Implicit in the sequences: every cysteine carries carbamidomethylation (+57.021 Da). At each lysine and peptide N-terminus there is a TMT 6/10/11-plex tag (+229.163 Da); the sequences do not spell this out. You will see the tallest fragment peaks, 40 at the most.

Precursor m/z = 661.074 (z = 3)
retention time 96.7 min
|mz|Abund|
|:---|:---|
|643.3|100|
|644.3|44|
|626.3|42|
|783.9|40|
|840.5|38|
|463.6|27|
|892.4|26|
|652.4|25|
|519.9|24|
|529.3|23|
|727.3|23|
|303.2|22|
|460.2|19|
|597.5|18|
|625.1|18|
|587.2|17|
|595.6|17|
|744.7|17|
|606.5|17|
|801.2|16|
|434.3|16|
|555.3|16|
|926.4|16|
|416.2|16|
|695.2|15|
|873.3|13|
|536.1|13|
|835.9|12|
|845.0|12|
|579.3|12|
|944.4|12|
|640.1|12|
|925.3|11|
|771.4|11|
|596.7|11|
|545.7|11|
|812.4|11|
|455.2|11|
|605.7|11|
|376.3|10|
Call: PLFPQILATIELLQR
Posterior probability: 0.99
Mods: only the fixed ones
Formula: C91[13C]4H158N21[15N]O23
Share of listed intensity explained: 22%
Bonds covered: 7 of 14
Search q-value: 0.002
Source protein: Serine/threonine-protein kinase A-Raf (ARAF, P10398)
Residues: 558-572
Peak labels:
b12²⁺ 783.9
b7²⁺ or y9-H2O²⁺ 519.9
y4 529.3
y2 303.2
b3 587.2
b8²⁺ 555.3
y3 416.2
y6 771.4
b5 812.4

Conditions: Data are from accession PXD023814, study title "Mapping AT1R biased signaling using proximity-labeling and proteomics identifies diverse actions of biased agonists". The sample was prepared from Homo sapiens. The sample: material: cells (streptavidin-enriched proximity-labeled proteins); genotype: doxycycline-inducible AT1R-APEX overexpression; extract: biotin-streptavidin enrichment; method: TMT multiplexed labeling, Orbitrap. Protease for the digest: trypsin. Which fragmentation method? CID. Expect fragment mass errors of up to 0.5 m/z.